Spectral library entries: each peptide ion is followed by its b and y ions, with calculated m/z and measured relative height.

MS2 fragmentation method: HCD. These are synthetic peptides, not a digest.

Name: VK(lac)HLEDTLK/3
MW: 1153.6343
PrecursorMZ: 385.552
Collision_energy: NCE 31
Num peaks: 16
147.113 999 y1
260.197 66 y2
300.192 47 b2
340.192 66 b5 2+
361.245 87 y3
397.706 102 b6 2+
428.232 127 y7 2+
437.251 307 b3
528.290 447 y8 2+
550.335 36 b4
605.314 252 y5
679.377 45 b5
718.398 87 y6
794.404 66 b6
855.457 7 y7
895.452 88 b7

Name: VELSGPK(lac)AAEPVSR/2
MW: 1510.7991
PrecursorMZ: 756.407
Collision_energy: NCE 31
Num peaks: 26
175.119 125 y1
229.118 999 b2
262.151 112 y2
342.202 140 b3
361.219 32 y3
429.234 97 b4
458.272 593 y4
465.256 33 y8 2+
486.256 48 b5
513.783 542 y9 2+
542.293 194 y10 2+
583.309 14 b6
585.809 62 y11 2+
587.315 231 y5
642.351 72 y12 2+
658.352 512 y6
729.389 581 y7
854.462 3 b8
925.499 8 b9
929.505 89 y8
1026.558 401 y9
1054.542 19 b10
1083.579 561 y10
1170.611 345 y11
1283.695 87 y12
1412.738 20 y13

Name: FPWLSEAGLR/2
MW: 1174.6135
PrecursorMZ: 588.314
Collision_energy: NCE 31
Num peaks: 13
175.119 557 y1
245.128 38 b2
288.203 71 y2
345.224 34 y3
416.262 999 y4
431.208 30 b3
466.253 20 y8 2+
514.780 63 y9 2+
632.336 77 y6
745.420 78 y7
888.425 6 b8
931.500 118 y8
1028.552 21 y9

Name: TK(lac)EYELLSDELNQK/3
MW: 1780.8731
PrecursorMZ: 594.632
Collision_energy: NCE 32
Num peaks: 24
138.089 30 y2 2+
147.113 392 y1
195.111 19 y3 2+
275.171 102 y2
302.171 389 b2
373.688 8 y6 2+
389.214 390 y3
418.705 7 b6 2+
431.214 401 b3
502.298 292 y4
530.288 35 y9 2+
576.277 188 b9 2+
594.809 464 y10 2+
631.341 391 y5
723.320 400 b5
746.368 388 y6
818.391 221 b13 2+
833.400 999 y7
836.404 274 b6
946.484 283 y8
949.488 70 b7
1036.520 21 b8
1059.568 7 y9
1635.775 6 b13

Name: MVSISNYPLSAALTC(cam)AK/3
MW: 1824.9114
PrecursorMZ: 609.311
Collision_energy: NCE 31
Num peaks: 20
147.113 960 y1
218.150 171 y2
231.116 478 b2
318.148 240 b3
378.181 357 y3
411.213 89 y8 2+
431.232 29 b4
479.228 779 y4
516.281 29 y10 2+
592.312 771 y5
663.349 536 y6
698.350 23 y13 2+
734.387 308 y7
754.893 23 y14 2+
795.371 358 b7
821.419 999 y8
934.503 583 y9
1005.507 192 b9
1031.555 756 y10
1194.619 45 y11

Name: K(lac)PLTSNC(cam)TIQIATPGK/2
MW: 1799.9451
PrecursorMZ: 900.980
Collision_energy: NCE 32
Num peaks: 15
147.113 128 y1
204.134 98 y2
298.176 68 b2
301.187 999 y3
402.235 244 y4
411.260 280 b3
473.272 104 y5
512.308 107 b4
544.276 20 b9 2+
544.792 25 y10 2+
586.356 58 y6
599.340 34 b5
713.383 31 b6
714.414 24 y7
827.499 20 y8

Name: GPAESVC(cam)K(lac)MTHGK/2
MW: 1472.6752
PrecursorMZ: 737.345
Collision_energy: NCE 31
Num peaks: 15
147.113 400 y1
155.081 999 b2
204.134 338 y2
226.119 657 b3
341.193 458 y3
355.161 280 b4
442.193 93 b5
442.241 158 y4
541.262 24 b6
573.281 462 y5
635.781 32 b11 2+
660.308 20 y11 2+
773.397 126 y6
901.408 41 b8
1119.529 96 y9